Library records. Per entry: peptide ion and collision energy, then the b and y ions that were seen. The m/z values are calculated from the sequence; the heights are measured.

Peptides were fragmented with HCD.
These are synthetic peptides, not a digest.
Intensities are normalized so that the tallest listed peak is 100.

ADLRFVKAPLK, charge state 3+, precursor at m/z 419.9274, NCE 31
147.113:72 (y1)
179.128:10 (y3++)
187.071:22 (b2)
214.647:4 (y4++)
228.632:3 (b4++)
260.197:22 (y2)
278.694:8 (y5++)
302.166:4 (b5++)
357.250:100 (y3)
401.763:3 (y7++)
415.748:8 (b7++)
428.287:72 (y4)
451.266:30 (b8++)
456.257:28 (b4)
479.813:10 (y8++)
499.793:19 (b9++)
536.355:89 (y9++)
556.382:30 (y5)
593.869:90 (y10++)
603.325:36 (b5)
655.450:6 (y6)
702.393:43 (b6)
830.488:33 (b7)
901.525:15 (b8)

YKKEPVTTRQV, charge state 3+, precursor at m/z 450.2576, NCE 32
252.150:2 (y4++)
292.166:4 (b2)
302.674:2 (y5++)
323.682:8 (b5++)
373.216:7 (b6++)
400.735:5 (y7++)
402.246:21 (y3)
503.294:43 (y4)
529.304:5 (y9++)
549.303:11 (b4)
593.351:5 (y10++)
604.341:100 (y5)
646.356:3 (b5)
703.410:7 (y6)
800.462:12 (y7)
929.505:3 (y8)

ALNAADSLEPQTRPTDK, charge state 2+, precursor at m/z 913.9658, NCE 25
299.171:13 (b3)
370.208:18 (b4)
441.246:10 (b5)
460.240:14 (y4)
556.273:11 (b6)
616.341:10 (y5)
643.305:10 (b7)
693.847:9 (y12++)
729.365:16 (y13++)
764.884:11 (y14++)
821.905:41 (y15++)
885.431:19 (b9)
942.500:100 (y8)
1071.543:39 (y9)
1184.627:16 (y10)
1271.659:28 (y11)
1367.691:13 (b13)
1386.686:34 (y12)
1457.723:22 (y13)
1680.819:9 (b16)

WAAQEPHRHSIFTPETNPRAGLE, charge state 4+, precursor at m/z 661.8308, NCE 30
148.060:46 (y1)
258.124:10 (b2)
261.145:3 (y2)
321.682:10 (y6++)
329.161:4 (b3)
521.260:7 (b13+++)
542.275:21 (y10++)
545.304:4 (y5)
557.271:4 (b9++)
586.262:4 (b5)
600.786:13 (b10++)
642.357:100 (y6)
657.329:16 (b11++)
730.863:20 (b12++)
756.400:28 (y7)
766.391:5 (y14++)
781.387:37 (b13++)
795.393:10 (b21+++)
796.400:9 (y21+++)
833.088:15 (b22+++)
857.448:30 (y8)
894.434:30 (b15++)
944.958:7 (b16++)
986.490:6 (y9)
1001.980:4 (b17++)
1083.543:13 (y10)

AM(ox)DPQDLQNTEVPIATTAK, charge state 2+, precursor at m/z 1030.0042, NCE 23
147.113:1 (y1)
218.150:3 (y2)
219.080:2 (b2)
319.198:11 (y3)
334.107:5 (b3)
420.245:14 (y4)
491.282:15 (y5)
559.218:6 (b5)
604.366:1 (y6)
674.245:14 (b6)
701.419:100 (y7)
787.329:30 (b7)
800.488:13 (y8)
863.455:48 (y16++)
915.388:18 (b8)
920.968:18 (y17++)
929.530:11 (y9)
1130.478:5 (b10)
1144.621:21 (y11)
1259.521:6 (b11)
1272.679:21 (y12)
1358.589:27 (b12)
1385.763:9 (y13)
1500.790:4 (y14)
1568.726:2 (b14)
1639.763:2 (b15)

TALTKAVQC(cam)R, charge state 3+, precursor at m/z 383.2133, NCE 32
173.092:19 (b2)
175.119:9 (y1)
286.176:2 (b3)
335.150:7 (y2)
381.208:25 (y6++)
431.732:18 (y7++)
463.208:21 (y3)
488.274:6 (y8++)
523.792:4 (y9++)
562.277:38 (y4)
633.314:100 (y5)
761.409:26 (y6)
862.456:14 (y7)